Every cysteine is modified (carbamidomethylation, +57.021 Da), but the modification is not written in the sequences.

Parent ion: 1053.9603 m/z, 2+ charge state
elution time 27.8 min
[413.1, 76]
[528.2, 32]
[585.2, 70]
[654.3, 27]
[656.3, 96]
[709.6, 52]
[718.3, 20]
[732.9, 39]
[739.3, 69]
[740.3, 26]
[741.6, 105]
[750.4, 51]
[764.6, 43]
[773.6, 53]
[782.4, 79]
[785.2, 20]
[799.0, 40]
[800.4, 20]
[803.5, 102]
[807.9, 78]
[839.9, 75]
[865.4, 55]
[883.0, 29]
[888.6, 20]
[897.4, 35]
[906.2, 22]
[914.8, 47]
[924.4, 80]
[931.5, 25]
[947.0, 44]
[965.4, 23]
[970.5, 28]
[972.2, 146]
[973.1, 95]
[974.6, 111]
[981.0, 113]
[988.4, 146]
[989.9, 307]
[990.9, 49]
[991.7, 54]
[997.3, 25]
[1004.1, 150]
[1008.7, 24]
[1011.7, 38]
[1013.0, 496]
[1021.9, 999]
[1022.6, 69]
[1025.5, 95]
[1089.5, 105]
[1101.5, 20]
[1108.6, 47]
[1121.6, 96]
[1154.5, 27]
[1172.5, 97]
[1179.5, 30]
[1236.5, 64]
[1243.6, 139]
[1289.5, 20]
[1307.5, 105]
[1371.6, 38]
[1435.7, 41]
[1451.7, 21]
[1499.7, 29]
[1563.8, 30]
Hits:
1) LTVDDQQAM[+15.9949]TGQM[+15.9949]AGDHTR (prob. 99%)
Chemical formula: C82H135N27O34S2; Precursor mass error: -2.2 ppm; Backbone bonds with an ion: 13 of 18; Observed mass: 2105.906 Da
Interpreted peaks: [(413.1, "y3"), (528.2, "y4"), (585.2, "y5"), (656.3, "y6"), (931.5, "y8"), (988.4, "y9"), (1089.5, "y10"), (1236.5, "y11"), (1307.5, "y12"), (1435.7, "y13"), (718.3, "y13++"), (839.9, "y15++"), (897.4, "y16++"), (947.0, "y17++"), (800.4, "b7"), (1451.7, "b13"), (970.5, "y9-H2O"), (1289.5, "y12-H2O"), (782.4, "b7-H2O"), (1101.5, "b10-H2O")]

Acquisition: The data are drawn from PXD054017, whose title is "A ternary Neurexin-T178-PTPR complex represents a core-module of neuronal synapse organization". The study's record names Mus musculus and Rattus norvegicus. For digestion, trypsin was used. Precursor fragmentation: CID. Expect fragment mass errors of up to 0.5 m/z.